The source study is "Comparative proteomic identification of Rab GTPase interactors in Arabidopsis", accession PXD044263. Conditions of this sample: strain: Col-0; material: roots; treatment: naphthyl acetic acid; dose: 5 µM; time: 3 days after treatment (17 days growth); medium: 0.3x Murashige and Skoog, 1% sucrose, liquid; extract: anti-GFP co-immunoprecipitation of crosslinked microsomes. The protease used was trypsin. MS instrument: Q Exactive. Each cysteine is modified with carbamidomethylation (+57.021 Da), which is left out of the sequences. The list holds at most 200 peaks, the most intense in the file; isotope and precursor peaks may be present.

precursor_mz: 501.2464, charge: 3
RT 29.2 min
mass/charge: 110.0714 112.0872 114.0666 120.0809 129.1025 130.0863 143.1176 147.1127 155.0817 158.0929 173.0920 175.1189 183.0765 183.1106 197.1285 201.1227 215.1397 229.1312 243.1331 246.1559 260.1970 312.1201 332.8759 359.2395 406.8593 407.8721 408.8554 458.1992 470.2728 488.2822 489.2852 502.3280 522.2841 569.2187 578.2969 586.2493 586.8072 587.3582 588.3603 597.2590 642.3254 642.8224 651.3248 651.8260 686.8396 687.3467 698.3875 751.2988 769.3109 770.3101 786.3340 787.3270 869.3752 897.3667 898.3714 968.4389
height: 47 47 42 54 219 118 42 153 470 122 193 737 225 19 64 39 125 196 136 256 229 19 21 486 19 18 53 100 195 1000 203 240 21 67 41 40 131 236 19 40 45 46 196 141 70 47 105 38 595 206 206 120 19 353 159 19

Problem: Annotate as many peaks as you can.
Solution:
| m/z | ion |
|---|---|
| 112.09 | R-NH3 immonium |
| 158.09 | y1-NH3 |
| 173.09 | a2 |
| 175.12 | y1 |
| 183.08 | b2-H2O |
| 215.14 | int EI-CO |
| 229.13 | y2-NH3 |
| 243.13 | int EI |
| 246.16 | y2 |
| 312.12 | b3-H2O |
| 359.24 | y3 |
| 458.20 | b8++ |
| 470.27 | y4-H2O |
| 488.28 | y4 |
| 489.29 | y4 13C |
| 522.28 | y9++ |
| 578.30 | y10-NH3++ |
| 586.81 | y10++ |
| 587.36 | y5 |
| 588.36 | y5 13C |
| 597.26 | b5-H2O |
| 642.33 | y11-H2O++ |
| 642.82 | y11-H2O++ 13C |
| 651.32 | y11++ |
| 651.83 | y11++ 13C |
| 686.84 | y12++ |
| 687.35 | y12++ 13C |
| 698.39 | y6-NH3 |
| 769.31 | b7-H2O |
| 770.31 | b7-H2O 13C |
| 787.33 | b7 |
| 897.37 | b8-H2O |
| 898.37 | b8-H2O 13C |

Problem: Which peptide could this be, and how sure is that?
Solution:
* EAEERGDQVEIAR (confident, 99%)

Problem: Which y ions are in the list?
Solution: y1, y2, y3, y4, y5, y9, y10, y11 and y12.

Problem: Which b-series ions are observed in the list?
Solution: b7 and b8.

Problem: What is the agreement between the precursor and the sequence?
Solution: With a calculated m/z of 501.2462, the error comes to +0.3 ppm.